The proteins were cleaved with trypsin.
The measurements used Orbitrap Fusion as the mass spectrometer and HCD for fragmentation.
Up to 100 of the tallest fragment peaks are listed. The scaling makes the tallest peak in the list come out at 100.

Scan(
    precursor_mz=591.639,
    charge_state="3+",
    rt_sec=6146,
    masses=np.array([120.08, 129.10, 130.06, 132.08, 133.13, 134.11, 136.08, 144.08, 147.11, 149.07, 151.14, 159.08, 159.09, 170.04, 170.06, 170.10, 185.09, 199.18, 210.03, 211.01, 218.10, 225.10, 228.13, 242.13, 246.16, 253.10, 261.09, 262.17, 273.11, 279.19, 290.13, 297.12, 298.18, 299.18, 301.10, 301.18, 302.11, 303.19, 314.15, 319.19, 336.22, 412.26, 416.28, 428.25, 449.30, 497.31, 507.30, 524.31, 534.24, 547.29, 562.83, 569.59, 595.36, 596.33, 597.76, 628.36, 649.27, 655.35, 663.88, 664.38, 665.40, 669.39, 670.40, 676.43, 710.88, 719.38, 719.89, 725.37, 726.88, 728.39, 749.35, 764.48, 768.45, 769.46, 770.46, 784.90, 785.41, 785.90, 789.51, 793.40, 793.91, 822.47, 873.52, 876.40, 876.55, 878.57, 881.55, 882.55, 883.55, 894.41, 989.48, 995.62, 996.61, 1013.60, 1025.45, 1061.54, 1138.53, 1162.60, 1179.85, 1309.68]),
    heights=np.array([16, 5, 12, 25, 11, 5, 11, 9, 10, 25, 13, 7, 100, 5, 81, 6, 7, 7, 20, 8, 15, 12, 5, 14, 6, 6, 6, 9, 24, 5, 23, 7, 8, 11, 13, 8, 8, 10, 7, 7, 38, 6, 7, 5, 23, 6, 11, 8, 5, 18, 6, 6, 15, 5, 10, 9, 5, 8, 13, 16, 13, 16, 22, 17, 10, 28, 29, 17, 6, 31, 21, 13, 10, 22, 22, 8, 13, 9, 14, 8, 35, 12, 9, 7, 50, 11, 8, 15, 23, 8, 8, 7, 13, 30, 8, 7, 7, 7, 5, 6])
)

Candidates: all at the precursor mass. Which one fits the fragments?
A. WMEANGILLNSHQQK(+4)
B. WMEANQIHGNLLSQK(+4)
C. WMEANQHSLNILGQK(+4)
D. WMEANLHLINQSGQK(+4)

Choice C (WMEANQHSLNILGQK(+4)). Totals of matched b and y ions: 6 for A, 9 for B, 13 for C and 7 for D.

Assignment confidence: high, 99%
Interpreted peaks: y1 at 151.14 | y2 at 279.19 | y3 at 336.22 | y4 at 449.30 | y6 at 676.43 | y7 at 789.51 | y8 at 876.55 | y9 at 1013.60 | y9^2 at 507.30 | y11^2 at 628.36 | y12^2 at 663.88 | y13^2 at 728.39 | y14^2 at 793.91 | y1-H2O at 133.13 | y1-NH3 at 134.11 | y2-NH3 at 262.17 | y3-NH3 at 319.19 | y10-NH3^2 at 562.83 | y12-NH3^2 at 655.35 | y13-H2O^2 at 719.38 | y13-NH3^2 at 719.89 | y14-H2O^2 at 784.90 | y14-NH3^2 at 785.41 | b10-NH3^2 at 597.76 | a2 at 290.13 | int. ANQ at 314.15 | int. ILGQ at 412.26 | imm. W at 159.09 | y12^2 M+1 at 664.38